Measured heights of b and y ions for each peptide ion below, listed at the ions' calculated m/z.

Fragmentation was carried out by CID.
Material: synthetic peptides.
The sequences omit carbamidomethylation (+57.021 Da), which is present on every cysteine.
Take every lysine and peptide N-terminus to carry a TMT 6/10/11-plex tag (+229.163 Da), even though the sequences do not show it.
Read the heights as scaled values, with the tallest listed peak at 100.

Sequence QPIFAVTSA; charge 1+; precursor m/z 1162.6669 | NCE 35
358.229 = 14 b1+
455.282 = 3 b2+
568.366 = 18 b3+
715.434 = 34 b4+
786.471 = 62 b5+
805.445 = 14 y8+
885.540 = 100 b6+
986.587 = 54 b7+
1073.619 = 64 b8+

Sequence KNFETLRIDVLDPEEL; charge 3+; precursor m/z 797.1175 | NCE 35
487.240 = 9 y4+
489.295 = 2 b4++
587.428 = 2 b1+
596.361 = 1 b6++
602.267 = 3 y5+
674.411 = 9 b7++
701.471 = 3 b2+
706.885 = 5 y12++
715.351 = 6 y6+
730.953 = 13 b8++
788.467 = 7 b9++
838.001 = 7 b10++
894.543 = 17 b11++
952.056 = 100 b12++
1000.583 = 2 b13++
1065.104 = 20 b14++
1129.625 = 7 b15++

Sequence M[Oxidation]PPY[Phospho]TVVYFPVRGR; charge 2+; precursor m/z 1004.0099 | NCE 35
377.206 = 46 b1+
388.242 = 2 y3+
474.258 = 2 b2+
497.285 = 1 y8++
546.819 = 1 y9++
584.363 = 28 y5+
718.858 = 3 y11++
731.431 = 26 y6+
767.384 = 55 y12++
814.341 = 4 b4+
815.911 = 91 y13++
888.443 = 4 b12++
894.494 = 46 y7+
915.388 = 5 b5+
916.954 = 7 b13++
993.563 = 6 y8+
1014.457 = 3 b6+
1092.631 = 6 y9+
1113.525 = 11 b7+
1193.679 = 5 y10+
1276.589 = 13 b8+
1423.657 = 14 b9+
1436.709 = 3 y11+
1533.761 = 25 y12+
1630.814 = 100 y13+
1775.879 = 1 b12+
1832.901 = 3 b13+

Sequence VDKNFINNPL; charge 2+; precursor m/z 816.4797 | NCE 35
329.239 = 1 b1+
444.266 = 9 b2+
531.821 = 7 b5++
588.363 = 10 b6++
645.385 = 23 b7++
702.406 = 100 b8++
750.932 = 16 b9++
801.523 = 2 b3+
915.566 = 2 b4+
1062.635 = 3 b5+
1175.719 = 6 b6+
1188.694 = 8 y8+
1289.762 = 4 b7+
1303.721 = 2 y9+
1403.805 = 4 b8+

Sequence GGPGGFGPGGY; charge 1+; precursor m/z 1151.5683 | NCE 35
344.213 = 6 b2+
393.177 = 7 y4+
441.266 = 2 b3+
450.198 = 11 y5+
498.287 = 22 b4+
555.309 = 51 b5+
597.267 = 4 y6+
654.288 = 2 y7+
702.377 = 100 b6+
711.310 = 1 y8+
759.399 = 100 b7+
808.362 = 42 y9+
856.451 = 5 b8+
865.384 = 38 y10+
913.473 = 37 b9+
970.494 = 58 b10+

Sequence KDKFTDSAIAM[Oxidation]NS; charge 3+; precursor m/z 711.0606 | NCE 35
220.093 = 1 y2+
351.731 = 8 b2++
367.128 = 4 y3+
438.165 = 4 y4+
530.360 = 3 b3++
551.249 = 3 y5+
587.428 = 6 b1+
603.894 = 6 b4++
622.286 = 8 y6+
702.455 = 12 b2+
755.448 = 6 b7++
790.966 = 50 b8++
824.345 = 1 y8+
847.508 = 100 b9++
883.027 = 73 b10++
925.393 = 3 y9+
956.544 = 44 b11++
1429.719 = 1 y11+

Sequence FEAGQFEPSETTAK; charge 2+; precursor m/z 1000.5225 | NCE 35
376.276 = 12 y1+
377.239 = 8 b1+
447.313 = 9 y2+
506.281 = 27 b2+
548.361 = 8 y3+
577.318 = 14 b3+
634.340 = 11 b4+
649.408 = 17 y4+
762.398 = 34 b5+
778.451 = 4 y5+
865.483 = 5 y6+
909.467 = 30 b6+
962.536 = 100 y7+
1038.509 = 73 b7+
1091.578 = 19 y8+
1135.562 = 2 b8+
1222.594 = 3 b9+
1238.647 = 24 y9+
1351.637 = 9 b10+
1366.705 = 3 y10+
1423.727 = 15 y11+
1452.684 = 2 b11+
1494.764 = 14 y12+
1553.732 = 3 b12+
1623.806 = 6 y13+
1624.769 = 7 b13+

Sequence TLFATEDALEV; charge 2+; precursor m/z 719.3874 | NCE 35
247.129 = 14 y2+
444.302 = 14 b2+
546.277 = 7 y5+
591.370 = 14 b3+
662.407 = 43 b4+
675.320 = 14 y6+
763.455 = 14 b5+
892.498 = 21 b6+
1007.525 = 14 b7+
1078.562 = 71 b8+
1191.646 = 100 b9+

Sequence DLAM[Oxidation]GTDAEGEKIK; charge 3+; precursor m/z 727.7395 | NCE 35
345.197 = 32 b1+
376.276 = 32 y1+
423.812 = 18 y3++
458.281 = 23 b2+
488.334 = 5 y4++
489.360 = 18 y2+
516.845 = 41 y5++
529.318 = 36 b3+
581.366 = 9 y6++
616.884 = 100 y7++
674.398 = 5 y8++
676.354 = 9 b4+
753.432 = 36 y10++
826.950 = 9 y11++
846.618 = 23 y3+
862.469 = 9 y12++
903.471 = 14 b13++
919.011 = 14 y13++
949.450 = 41 b7+
1032.682 = 9 y5+
1149.530 = 14 b9+
1335.594 = 5 b11+